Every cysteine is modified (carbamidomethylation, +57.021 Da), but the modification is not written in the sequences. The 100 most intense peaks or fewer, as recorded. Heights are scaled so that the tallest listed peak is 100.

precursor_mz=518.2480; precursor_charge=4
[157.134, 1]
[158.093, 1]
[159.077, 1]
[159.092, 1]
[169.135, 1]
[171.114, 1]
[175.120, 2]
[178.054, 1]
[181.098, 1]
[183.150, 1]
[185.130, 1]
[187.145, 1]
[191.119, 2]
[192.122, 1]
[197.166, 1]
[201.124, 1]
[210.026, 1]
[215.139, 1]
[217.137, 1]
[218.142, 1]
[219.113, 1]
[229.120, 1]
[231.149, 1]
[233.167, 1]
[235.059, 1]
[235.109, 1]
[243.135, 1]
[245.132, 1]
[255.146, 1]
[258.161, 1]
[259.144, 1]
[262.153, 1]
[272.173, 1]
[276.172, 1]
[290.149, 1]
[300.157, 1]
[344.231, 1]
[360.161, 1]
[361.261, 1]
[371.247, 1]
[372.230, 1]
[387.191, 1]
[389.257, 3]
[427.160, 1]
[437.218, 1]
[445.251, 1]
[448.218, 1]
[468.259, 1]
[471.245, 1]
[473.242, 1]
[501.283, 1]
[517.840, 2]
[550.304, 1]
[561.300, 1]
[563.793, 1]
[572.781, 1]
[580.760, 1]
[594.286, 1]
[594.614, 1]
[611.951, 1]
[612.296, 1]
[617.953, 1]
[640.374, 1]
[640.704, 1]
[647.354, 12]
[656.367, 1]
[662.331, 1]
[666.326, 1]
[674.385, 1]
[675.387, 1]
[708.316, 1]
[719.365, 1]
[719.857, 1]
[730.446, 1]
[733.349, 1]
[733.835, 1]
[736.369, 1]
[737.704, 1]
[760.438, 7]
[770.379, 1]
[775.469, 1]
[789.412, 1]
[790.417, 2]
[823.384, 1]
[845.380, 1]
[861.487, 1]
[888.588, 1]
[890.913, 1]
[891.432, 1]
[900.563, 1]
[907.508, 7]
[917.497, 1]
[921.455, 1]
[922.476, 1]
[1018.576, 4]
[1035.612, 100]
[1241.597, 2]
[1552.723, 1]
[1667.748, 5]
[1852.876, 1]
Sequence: AFAIDSSHPWLHECMIR (60%)
Neutral mass: 2068.963 Da
Ions assigned:
175.120  y(1)
708.316  y(5)
845.380  y(6)
572.781  y(8)++
1241.597  y(9)
733.349  y(11)++
1552.723  y(12)
1667.748  y(13)
890.913  y(14)++
594.286  y(14)+++
617.953  y(15)+++
219.113  b(2)
290.149  b(3)
158.093  y(1)-NH3
612.296  y(9)-H2O++
191.119  a(2)
262.153  a(3)
159.092  imm W
192.122  a(2) isotope

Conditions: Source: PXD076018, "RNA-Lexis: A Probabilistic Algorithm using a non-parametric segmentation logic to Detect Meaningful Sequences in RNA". The sample originates from Homo sapiens. Proteins were proteolysed with trypsin. Instrument = Orbitrap Exploris 480. These are deconvoluted peaks, so an ion of higher charge, the precursor included, can appear at its 1+ m/z.